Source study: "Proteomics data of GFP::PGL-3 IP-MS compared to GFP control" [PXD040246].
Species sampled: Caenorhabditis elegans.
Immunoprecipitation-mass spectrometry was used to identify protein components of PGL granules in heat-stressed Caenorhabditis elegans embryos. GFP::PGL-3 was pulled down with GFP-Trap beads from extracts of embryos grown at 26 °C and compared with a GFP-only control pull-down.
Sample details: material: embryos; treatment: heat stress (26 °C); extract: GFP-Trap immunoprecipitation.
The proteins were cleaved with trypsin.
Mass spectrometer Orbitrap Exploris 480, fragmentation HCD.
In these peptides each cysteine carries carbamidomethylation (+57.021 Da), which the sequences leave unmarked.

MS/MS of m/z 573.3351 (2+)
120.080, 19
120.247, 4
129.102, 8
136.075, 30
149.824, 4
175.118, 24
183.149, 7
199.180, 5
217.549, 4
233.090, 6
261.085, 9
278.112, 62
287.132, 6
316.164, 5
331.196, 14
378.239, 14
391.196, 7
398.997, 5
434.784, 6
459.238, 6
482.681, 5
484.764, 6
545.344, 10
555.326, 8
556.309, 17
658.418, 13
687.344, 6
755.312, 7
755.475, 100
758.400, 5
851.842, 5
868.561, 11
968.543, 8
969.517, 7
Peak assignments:
175.118 → y1 +R
545.344 → y5
658.418 → y6 +I
755.475 → y7 +P
378.239 → y7^2
868.561 → y8 +L
434.784 → y8^2
278.112 → b2 +YN
391.196 → b3 +L
261.085 → b2-NH3
136.075 → immonium Y
Best hit: YNLPIGTIVR, almost certain, 98%
Chemical formula: C53H88N14O14; Error: -4.2 ppm; Matched intensity: 63%; Backbone bonds with an ion: 5 of 9; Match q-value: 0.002; From protein: Autophagy-related protein 11 C-terminal domain-containing protein (epg-7, Q22342); Species: Caenorhabditis elegans; Precursor neutral mass: 1144.656 Da; Order not shown by the fragments: Y1-N2, G6-V9